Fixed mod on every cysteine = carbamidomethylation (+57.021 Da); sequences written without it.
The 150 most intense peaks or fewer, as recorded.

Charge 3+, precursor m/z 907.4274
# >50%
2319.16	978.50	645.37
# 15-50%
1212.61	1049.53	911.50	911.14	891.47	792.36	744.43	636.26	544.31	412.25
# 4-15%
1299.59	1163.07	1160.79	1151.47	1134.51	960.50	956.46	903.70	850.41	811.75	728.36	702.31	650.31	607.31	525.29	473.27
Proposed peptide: DTGFSQGVNDLTWSYASM[+15.9949]VTANLAR [90%]
Modified residues: oxidation on M18 | Calculated monoisotopic mass: 2719.2548 Da | Precursor mass error: +2.0 ppm | Intensity explained: 63% | Cleavages seen: 13 of 24 | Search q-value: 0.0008 | Protein: glucan 1,4-alpha-glucosidase (P43SY_011123, A0AAD5Q4I3) | Protein positions: 359-383 | Measured neutral mass: 2719.260 Da | Order not shown by the fragments: D1-Q6, G7-V8, N9-D10, T12-W13, N22-R25
Peak annotations: y4 at 473.27, y5 at 544.31, b6 at 636.26, y6 at 645.37, y12 2+ at 650.31, y7 at 744.43, b8 at 792.36, y15 2+ at 850.41, y8 at 891.47, y17-NH3 2+ at 956.46, y9-H2O at 960.50, y9 at 978.50, y10 at 1049.53, b11 at 1134.51, y11 at 1212.61

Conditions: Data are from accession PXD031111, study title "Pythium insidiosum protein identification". Species of origin: Pythium sp. PV So7. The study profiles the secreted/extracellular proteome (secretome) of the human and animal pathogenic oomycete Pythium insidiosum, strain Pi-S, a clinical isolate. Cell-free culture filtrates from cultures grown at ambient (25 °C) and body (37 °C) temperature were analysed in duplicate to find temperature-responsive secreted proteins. Sample conditions: strain: Pi-S; material: cell-free culture filtrate; medium: Sabouraud dextrose broth; time: 7 days; treatment: 25 °C (ambient temperature). The peptides result from digestion with trypsin. Data were collected on Bruker Daltonics micrOTOF series.